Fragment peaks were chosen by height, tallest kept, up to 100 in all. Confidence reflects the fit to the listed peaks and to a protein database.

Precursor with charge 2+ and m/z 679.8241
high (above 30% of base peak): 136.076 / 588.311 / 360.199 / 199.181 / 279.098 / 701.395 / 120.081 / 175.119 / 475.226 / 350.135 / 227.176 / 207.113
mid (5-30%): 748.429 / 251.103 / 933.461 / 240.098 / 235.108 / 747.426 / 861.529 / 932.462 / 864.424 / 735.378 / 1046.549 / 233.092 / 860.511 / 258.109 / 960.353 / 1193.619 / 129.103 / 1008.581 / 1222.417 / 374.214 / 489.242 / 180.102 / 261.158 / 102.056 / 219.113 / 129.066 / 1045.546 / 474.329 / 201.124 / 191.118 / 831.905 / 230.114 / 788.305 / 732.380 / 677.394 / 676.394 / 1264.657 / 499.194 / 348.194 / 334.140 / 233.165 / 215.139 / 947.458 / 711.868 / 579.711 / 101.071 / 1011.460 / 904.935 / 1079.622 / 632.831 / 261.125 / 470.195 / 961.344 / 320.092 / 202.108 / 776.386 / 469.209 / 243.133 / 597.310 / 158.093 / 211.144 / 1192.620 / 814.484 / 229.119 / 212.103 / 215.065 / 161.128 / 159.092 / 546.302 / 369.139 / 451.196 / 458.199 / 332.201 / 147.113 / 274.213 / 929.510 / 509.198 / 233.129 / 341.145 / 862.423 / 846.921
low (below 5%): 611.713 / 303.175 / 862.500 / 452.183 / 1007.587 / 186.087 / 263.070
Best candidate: SFLM[Oxidation]EFVDAQR, confident, 99%
PTMs: oxidation on M4; Elemental formula: C60H91N15O19S; Theoretical neutral mass: 1357.6336 Da; Error: +0.0 ppm; Share of listed intensity explained: 22%; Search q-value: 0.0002; From protein: Arp2/3 complex 34 kDa subunit (ARP7, D7FR30); Protein positions: 61-71; Protein's organism: Ectocarpus siliculosus; Neutral mass: 1357.634 Da; Order taken from the database: S1-F2
Ion assignments: y5+ = 588.311; F immonium = 120.081; y1+ = 175.119; a2+ = 207.113; b2+ = 235.108; y7+ = 864.424; y6+ = 735.378; y3+ = 374.214; y4+ = 489.242; E immonium = 102.056; b3+ = 348.194; y8-CH4SO+ = 947.458; Q immonium = 101.071; y8+ = 1011.460; y1-NH3+ = 158.093; y2+ = 303.175
Likely interfering peptide: LLEQESAAFIAEWNKER (3+), giving b2+ = 227.176; y4+ = 546.302; y5+ = 732.380; y7+ = 932.462; y8+ = 1045.546; y9+ = 1192.620

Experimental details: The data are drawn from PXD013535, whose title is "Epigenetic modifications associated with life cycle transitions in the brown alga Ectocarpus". Species sampled: Ectocarpus siliculosus. Sample conditions: strain: Ec32; material: histones from isolated nuclei; extract: acid-extracted histones, SDS-PAGE gel band, protease digest. Proteins were digested with trypsin. Spectra were acquired by HCD fragmentation; the instrument was Q Exactive HF-X.